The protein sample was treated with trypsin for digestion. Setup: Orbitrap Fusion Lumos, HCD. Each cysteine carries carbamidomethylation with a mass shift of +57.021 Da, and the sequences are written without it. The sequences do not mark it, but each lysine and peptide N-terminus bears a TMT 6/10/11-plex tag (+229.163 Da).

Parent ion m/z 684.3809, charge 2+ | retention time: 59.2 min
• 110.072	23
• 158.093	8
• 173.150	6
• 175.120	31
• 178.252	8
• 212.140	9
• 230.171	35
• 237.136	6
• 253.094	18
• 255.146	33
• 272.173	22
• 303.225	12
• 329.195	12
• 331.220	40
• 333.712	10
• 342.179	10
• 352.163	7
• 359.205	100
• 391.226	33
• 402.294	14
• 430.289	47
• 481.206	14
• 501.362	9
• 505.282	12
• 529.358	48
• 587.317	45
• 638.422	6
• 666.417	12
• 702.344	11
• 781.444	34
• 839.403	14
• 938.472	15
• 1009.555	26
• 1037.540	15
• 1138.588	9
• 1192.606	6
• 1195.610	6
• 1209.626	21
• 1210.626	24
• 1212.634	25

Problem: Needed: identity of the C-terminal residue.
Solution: Arginine, R.

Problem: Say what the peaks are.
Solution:
mz,ion
110.072,H immonium
158.093,y1-NH3
175.120,y1
230.171,whole tag
237.136,int(VH)
253.094,int(HD)
255.146,y2-NH3
272.173,y2
303.225,a1
331.220,b1
342.179,y3-NH3
352.163,int(VHD)
359.205,y3
391.226,b5 2+
402.294,a2
430.289,b2
481.206,int(HDLD)
501.362,a3
505.282,b7 2+
529.358,b3
587.317,y5
638.422,a4
666.417,b4
702.344,y6
781.444,b5
839.403,y7
938.472,y8
1009.555,b7
1037.540,y9

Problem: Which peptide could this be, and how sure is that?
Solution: TVVHDLDSPR, probability 0.99

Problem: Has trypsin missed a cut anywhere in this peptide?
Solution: Zero missed sites.

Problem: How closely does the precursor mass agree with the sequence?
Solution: The calculated m/z equals 684.3777; accordingly, the error equals +4.7 ppm.

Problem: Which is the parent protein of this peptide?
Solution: ATP-dependent endonuclease of the OLD family-like protein (Dhaf_4449, B8FVQ2), residues 440 to 449.

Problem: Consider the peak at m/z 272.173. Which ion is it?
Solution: Ion: y2. m/z: 272.173. Corresponds to the last 2 residues (PR), charge 1+.